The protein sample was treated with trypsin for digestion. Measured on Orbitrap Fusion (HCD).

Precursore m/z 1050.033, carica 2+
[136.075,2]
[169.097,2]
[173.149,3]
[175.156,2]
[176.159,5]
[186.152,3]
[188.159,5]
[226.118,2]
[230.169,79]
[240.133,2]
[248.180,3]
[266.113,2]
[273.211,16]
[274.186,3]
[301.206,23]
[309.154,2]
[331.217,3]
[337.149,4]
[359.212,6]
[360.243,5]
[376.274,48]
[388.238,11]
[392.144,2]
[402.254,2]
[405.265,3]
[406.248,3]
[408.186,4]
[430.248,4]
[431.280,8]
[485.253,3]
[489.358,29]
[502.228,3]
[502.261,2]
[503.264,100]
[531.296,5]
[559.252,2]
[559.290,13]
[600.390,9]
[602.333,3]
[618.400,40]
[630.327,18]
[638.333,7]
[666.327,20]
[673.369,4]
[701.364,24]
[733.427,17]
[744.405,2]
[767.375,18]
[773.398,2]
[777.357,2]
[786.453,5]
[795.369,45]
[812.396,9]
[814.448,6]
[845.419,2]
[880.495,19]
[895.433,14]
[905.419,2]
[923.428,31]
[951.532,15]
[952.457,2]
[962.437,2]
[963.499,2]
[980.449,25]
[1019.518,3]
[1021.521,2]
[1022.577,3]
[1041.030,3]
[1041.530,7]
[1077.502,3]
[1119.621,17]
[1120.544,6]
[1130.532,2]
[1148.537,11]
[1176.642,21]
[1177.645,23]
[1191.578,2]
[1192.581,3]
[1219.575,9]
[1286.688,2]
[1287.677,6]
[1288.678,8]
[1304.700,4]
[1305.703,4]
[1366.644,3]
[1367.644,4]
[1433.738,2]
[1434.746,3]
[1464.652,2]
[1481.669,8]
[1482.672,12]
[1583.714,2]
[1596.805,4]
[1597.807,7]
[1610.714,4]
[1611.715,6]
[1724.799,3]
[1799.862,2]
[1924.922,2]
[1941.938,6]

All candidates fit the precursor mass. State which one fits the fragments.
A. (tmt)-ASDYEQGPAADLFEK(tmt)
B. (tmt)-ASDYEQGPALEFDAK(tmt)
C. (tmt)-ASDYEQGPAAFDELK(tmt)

It's C: (tmt)-ASDYEQGPAAFDELK(tmt).

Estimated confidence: confident
Annotation:
- 136.08: immonium Y
- 169.10: internal PA
- 226.12: internal GPA
- 230.17: tag ion
- 240.13: internal PAA
- 273.21: a1
- 301.21: b1
- 360.24: a2
- 376.27: y1
- 388.24: b2
- 392.14: internal FDE
- 485.25: b3-H2O
- 489.36: y2
- 502.23: internal PAAFD
- 503.26: b3
- 600.39: y3-H2O
- 618.40: y3
- 638.33: a4
- 666.33: b4
- 733.43: y4
- 767.38: a5
- 777.36: b5-H2O
- 795.37: b5
- 880.50: y5
- 895.43: a6
- 905.42: b6-H2O
- 923.43: b6
- 951.53: y6
- 952.46: a7
- 962.44: b7-H2O
- 980.45: b7
- 1022.58: y7
- 1041.03: prec-H2O^2
- 1041.53: prec-NH3^2
- 1077.50: b8
- 1119.62: y8
- 1120.54: a9
- 1130.53: b9-H2O
- 1148.54: b9
- 1176.64: y9
- 1177.65: y9 iso1
- 1191.58: a10
- 1192.58: a10 iso1
- 1219.58: b10
- 1286.69: y10-H2O
- 1287.68: y10-NH3
- 1288.68: y10-NH3 iso1
- 1304.70: y10
- 1305.70: y10 iso1
- 1366.64: b11
- 1367.64: b11 iso1
- 1433.74: y11
- 1434.75: y11 iso1
- 1464.65: b12-NH3
- 1481.67: b12
- 1482.67: b12 iso1
- 1596.81: y12
- 1610.71: b13
- 1611.72: b13 iso1